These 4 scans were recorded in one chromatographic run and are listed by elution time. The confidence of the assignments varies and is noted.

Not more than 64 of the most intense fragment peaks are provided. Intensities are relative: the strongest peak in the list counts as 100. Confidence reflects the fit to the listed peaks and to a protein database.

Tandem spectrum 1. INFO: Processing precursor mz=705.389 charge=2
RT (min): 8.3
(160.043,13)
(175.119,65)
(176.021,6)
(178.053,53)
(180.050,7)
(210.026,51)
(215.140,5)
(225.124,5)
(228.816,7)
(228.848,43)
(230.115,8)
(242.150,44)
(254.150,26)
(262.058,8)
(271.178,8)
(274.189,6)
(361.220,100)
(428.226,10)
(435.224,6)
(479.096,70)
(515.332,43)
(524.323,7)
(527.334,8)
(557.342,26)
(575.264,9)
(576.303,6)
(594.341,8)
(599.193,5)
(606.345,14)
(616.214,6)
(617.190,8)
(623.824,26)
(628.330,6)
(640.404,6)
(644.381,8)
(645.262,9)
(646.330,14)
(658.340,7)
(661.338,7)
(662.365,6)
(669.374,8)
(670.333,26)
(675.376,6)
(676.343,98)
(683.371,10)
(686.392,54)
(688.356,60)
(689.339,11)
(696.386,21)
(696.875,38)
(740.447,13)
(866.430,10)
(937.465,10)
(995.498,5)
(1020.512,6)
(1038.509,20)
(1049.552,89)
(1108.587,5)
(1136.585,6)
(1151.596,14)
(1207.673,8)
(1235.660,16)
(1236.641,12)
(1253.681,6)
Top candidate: LQITAGRHGDSVR
Posterior probability: 80%
Matched peaks:
(160.043,13) ?
(175.119,65) y_1
(176.021,6) ?
(178.053,53) ?
(180.050,7) ?
(210.026,51) ?
(215.140,5) ?
(225.124,5) b_2-NH3
(228.816,7) ?
(228.848,43) ?
(230.115,8) TAG internal
(242.150,44) b_2
(254.150,26) ?
(262.058,8) ?
(271.178,8) ?
(274.189,6) y_2
(361.220,100) y_3
(428.226,10) ?
(435.224,6) ?
(479.096,70) ?
(515.332,43) ?
(524.323,7) ?
(527.334,8) ?
(557.342,26) ?
(575.264,9) ?
(576.303,6) y_11-NH3^2+
(594.341,8) ?
(599.193,5) ?
(606.345,14) ?
(616.214,6) ?
(617.190,8) ?
(623.824,26) ?
(628.330,6) ?
(640.404,6) ?
(644.381,8) ?
(645.262,9) ?
(646.330,14) ?
(658.340,7) ?
(661.338,7) ?
(662.365,6) ?
(669.374,8) ?
(670.333,26) y_6
(675.376,6) ?
(676.343,98) ?
(683.371,10) ?
(686.392,54) ?
(688.356,60) ?
(689.339,11) ?
(696.386,21) p-H2O^2+
(696.875,38) p-NH3^2+
(740.447,13) b_7
(866.430,10) y_8-NH3
(937.465,10) y_9-NH3
(995.498,5) ?
(1020.512,6) ?
(1038.509,20) y_10-NH3
(1049.552,89) b_10
(1108.587,5) a_11
(1136.585,6) b_11
(1151.596,14) y_11-NH3
(1207.673,8) ?
(1235.660,16) b_12
(1236.641,12) ?
(1253.681,6) ?

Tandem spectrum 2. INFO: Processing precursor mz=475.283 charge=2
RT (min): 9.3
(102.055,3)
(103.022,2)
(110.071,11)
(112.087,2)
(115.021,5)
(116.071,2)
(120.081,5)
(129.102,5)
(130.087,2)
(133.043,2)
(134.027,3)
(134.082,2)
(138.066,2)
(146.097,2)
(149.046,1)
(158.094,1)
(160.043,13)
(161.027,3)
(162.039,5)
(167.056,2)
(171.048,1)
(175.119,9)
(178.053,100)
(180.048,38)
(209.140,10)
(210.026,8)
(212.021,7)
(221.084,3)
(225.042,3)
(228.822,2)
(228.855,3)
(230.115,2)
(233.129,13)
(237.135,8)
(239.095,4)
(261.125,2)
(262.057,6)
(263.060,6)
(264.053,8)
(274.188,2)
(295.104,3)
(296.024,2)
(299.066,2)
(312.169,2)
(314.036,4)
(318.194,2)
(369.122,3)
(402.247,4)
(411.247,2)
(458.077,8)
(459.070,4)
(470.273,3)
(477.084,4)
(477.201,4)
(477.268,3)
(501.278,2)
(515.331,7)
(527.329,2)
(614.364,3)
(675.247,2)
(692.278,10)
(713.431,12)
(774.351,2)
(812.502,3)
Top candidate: HVVIATPGR
Posterior probability: 85%
Matched peaks:
(102.055,3) ?
(103.022,2) ?
(110.071,11) H immonium
(112.087,2) R-NH3 immonium
(115.021,5) ?
(116.071,2) ?
(120.081,5) ?
(129.102,5) ?
(130.087,2) ?
(133.043,2) ?
(134.027,3) ?
(134.082,2) ?
(138.066,2) ?
(146.097,2) ?
(149.046,1) ?
(158.094,1) y_1-NH3
(160.043,13) ?
(161.027,3) ?
(162.039,5) ?
(167.056,2) ?
(171.048,1) ?
(175.119,9) y_1
(178.053,100) ?
(180.048,38) ?
(209.140,10) a_2
(210.026,8) ?
(212.021,7) ?
(221.084,3) ?
(225.042,3) ?
(228.822,2) ?
(228.855,3) ?
(230.115,2) ?
(233.129,13) ?
(237.135,8) b_2
(239.095,4) ?
(261.125,2) ?
(262.057,6) ?
(263.060,6) ?
(264.053,8) ?
(274.188,2) ?
(295.104,3) ?
(296.024,2) ?
(299.066,2) ?
(312.169,2) y_3-NH3
(314.036,4) ?
(318.194,2) b_3-H2O
(369.122,3) ?
(402.247,4) ?
(411.247,2) ?
(458.077,8) ?
(459.070,4) ?
(470.273,3) ?
(477.084,4) ?
(477.201,4) ?
(477.268,3) ?
(501.278,2) y_5
(515.331,7) ?
(527.329,2) ?
(614.364,3) y_6
(675.247,2) ?
(692.278,10) ?
(713.431,12) y_7
(774.351,2) ?
(812.502,3) y_8

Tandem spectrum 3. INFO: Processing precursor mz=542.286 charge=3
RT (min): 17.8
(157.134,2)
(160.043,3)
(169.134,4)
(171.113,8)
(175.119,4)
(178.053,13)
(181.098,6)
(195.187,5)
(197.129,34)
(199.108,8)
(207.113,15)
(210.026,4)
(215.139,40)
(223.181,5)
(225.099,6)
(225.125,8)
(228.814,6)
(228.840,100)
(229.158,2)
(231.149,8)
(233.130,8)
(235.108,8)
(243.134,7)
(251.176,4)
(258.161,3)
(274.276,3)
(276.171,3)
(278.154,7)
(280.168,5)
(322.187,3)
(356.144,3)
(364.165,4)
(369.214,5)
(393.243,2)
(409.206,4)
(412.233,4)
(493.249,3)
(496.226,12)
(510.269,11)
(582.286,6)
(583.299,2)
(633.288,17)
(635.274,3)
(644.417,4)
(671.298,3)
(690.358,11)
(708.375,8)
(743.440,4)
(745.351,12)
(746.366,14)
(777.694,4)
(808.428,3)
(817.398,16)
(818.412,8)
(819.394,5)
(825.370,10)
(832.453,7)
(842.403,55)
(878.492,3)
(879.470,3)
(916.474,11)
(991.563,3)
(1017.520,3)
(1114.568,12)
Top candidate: KFSFPTVALHSMMK with an M+1 precursor
Posterior probability: 99%
Matched peaks:
(157.134,2) ?
(160.043,3) ?
(169.134,4) ?
(171.113,8) ?
(175.119,4) ?
(178.053,13) ?
(181.098,6) ?
(195.187,5) ?
(197.129,34) ?
(199.108,8) ?
(207.113,15) ?
(210.026,4) ?
(215.139,40) ?
(223.181,5) ?
(225.099,6) ?
(225.125,8) ?
(228.814,6) ?
(228.840,100) ?
(229.158,2) ?
(231.149,8) ?
(233.130,8) ?
(235.108,8) ?
(243.134,7) ?
(251.176,4) ?
(258.161,3) b_2-H2O
(274.276,3) ?
(276.171,3) b_2
(278.154,7) y_2
(280.168,5) ?
(322.187,3) ALH internal
(356.144,3) ?
(364.165,4) ?
(369.214,5) PTVA internal
(393.243,2) ?
(409.206,4) y_7^2+
(412.233,4) ?
(493.249,3) b_4-NH3
(496.226,12) y_4
(510.269,11) b_4
(582.286,6) ?
(583.299,2) ?
(633.288,17) y_5
(635.274,3) ?
(644.417,4) ?
(671.298,3) ?
(690.358,11) b_6-H2O
(708.375,8) b_6
(743.440,4) ?
(745.351,12) ?
(746.366,14) y_6
(777.694,4) ?
(808.428,3) ?
(817.398,16) y_7
(818.412,8) ?
(819.394,5) ?
(825.370,10) ?
(832.453,7) ?
(842.403,55) ?
(878.492,3) b_8
(879.470,3) ?
(916.474,11) y_8
(991.563,3) b_9
(1017.520,3) y_9
(1114.568,12) y_10

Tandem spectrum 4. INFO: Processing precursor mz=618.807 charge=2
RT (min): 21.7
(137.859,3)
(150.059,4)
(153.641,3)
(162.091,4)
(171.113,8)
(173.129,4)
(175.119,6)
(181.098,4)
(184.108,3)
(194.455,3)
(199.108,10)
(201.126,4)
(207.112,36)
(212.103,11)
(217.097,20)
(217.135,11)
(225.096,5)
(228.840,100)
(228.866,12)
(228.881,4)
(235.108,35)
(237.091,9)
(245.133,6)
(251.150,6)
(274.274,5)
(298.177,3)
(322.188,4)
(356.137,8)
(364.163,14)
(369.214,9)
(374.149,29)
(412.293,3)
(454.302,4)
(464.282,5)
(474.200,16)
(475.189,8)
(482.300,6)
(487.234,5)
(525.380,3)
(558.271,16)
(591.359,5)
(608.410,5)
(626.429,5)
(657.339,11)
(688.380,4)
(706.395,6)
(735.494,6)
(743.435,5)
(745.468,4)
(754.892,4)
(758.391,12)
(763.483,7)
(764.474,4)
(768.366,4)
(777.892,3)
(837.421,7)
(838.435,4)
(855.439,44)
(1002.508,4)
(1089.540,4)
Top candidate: FSFPTVALHSM
Posterior probability: 99%
Matched peaks:
(137.859,3) ?
(150.059,4) y_1
(153.641,3) ?
(162.091,4) ?
(171.113,8) VA internal
(173.129,4) TV-CO internal
(175.119,6) ?
(181.098,4) PT-H2O internal
(184.108,3) ?
(194.455,3) ?
(199.108,10) PT internal
(201.126,4) TV internal
(207.112,36) a_2
(212.103,11) ?
(217.097,20) b_2-H2O
(217.135,11) ?
(225.096,5) HS internal
(228.840,100) ?
(228.866,12) ?
(228.881,4) ?
(235.108,35) b_2
(237.091,9) y_2
(245.133,6) ?
(251.150,6) LH internal
(274.274,5) ?
(298.177,3) PTV internal
(322.188,4) ALH internal
(356.137,8) y_3-H2O
(364.163,14) b_3-H2O
(369.214,9) PTVA internal
(374.149,29) y_3
(412.293,3) ?
(454.302,4) ?
(464.282,5) ?
(474.200,16) ?
(475.189,8) ?
(482.300,6) PTVAL internal
(487.234,5) y_4
(525.380,3) ?
(558.271,16) y_5
(591.359,5) ?
(608.410,5) ?
(626.429,5) ?
(657.339,11) y_6
(688.380,4) ?
(706.395,6) ?
(735.494,6) ?
(743.435,5) ?
(745.468,4) ?
(754.892,4) ?
(758.391,12) y_7
(763.483,7) ?
(764.474,4) ?
(768.366,4) ?
(777.892,3) ?
(837.421,7) ?
(838.435,4) ?
(855.439,44) y_8
(1002.508,4) y_9
(1089.540,4) y_10

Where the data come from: Species: Homo sapiens. The study looks for proteins that bind the RNA helicase DDX49 in a cell model of fatty liver disease. Human hepatocyte HHL5 cells overexpressing Flag-tagged DDX49 were treated with oleic and palmitic acid for 24 hours, and DDX49 complexes were pulled down with anti-Flag beads and identified by LC-MS/MS. Sample details: strain: HHL5; material: hepatocyte cell line cells; treatment: oleic acid/palmitic acid; time: 24 h; extract: anti-Flag immunoprecipitation, SDS-PAGE lane. Enzyme used for proteolysis: trypsin. The measurements used Orbitrap Exploris 480 as the mass spectrometer and HCD for fragmentation.